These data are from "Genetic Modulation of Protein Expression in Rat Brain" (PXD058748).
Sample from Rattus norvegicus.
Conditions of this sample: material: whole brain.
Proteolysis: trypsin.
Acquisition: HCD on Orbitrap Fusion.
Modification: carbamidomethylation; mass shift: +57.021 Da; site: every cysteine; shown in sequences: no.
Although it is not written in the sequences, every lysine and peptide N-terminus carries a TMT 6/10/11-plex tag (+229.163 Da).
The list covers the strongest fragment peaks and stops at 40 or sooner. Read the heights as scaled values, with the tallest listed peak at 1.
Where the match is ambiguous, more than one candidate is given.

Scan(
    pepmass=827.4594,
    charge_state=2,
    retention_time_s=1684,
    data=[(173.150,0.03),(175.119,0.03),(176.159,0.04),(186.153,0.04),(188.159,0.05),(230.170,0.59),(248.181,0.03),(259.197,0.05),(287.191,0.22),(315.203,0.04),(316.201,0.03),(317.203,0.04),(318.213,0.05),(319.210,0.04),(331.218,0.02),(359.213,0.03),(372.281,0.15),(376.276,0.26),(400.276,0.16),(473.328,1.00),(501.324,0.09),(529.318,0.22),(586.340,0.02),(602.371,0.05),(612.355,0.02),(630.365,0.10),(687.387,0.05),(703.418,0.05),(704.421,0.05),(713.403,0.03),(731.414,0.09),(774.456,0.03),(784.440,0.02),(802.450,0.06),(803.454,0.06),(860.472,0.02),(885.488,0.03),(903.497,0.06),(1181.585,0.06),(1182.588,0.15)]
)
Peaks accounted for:
  376.276 y1
  473.328 y2
  287.191 b1
  400.276 b2
  529.318 b3
  630.365 b4
  731.414 b5
  802.450 b6
  903.497 b7
  1181.585 b9
  612.355 b4-H2O
  713.403 b5-H2O
  784.440 b6-H2O
  885.488 b7-H2O
  259.197 a1
  372.281 a2
  501.324 a3
  602.371 a4
  703.418 a5
  774.456 a6
  230.170 tag ion
Best candidate: GLETTATYDPK (prob. 0.99)
Elemental formula: C68[13C]8H122N14[15N]2O24 | Theoretical neutral mass: 1652.9027 Da | Intensity explained: 80% | Cleavages seen: 9 of 10 | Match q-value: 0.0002 | Source protein: Peroxisomal acyl-coenzyme A oxidase 1 (Acox1, P07872) | Residues: 149-159 | Species: Rattus norvegicus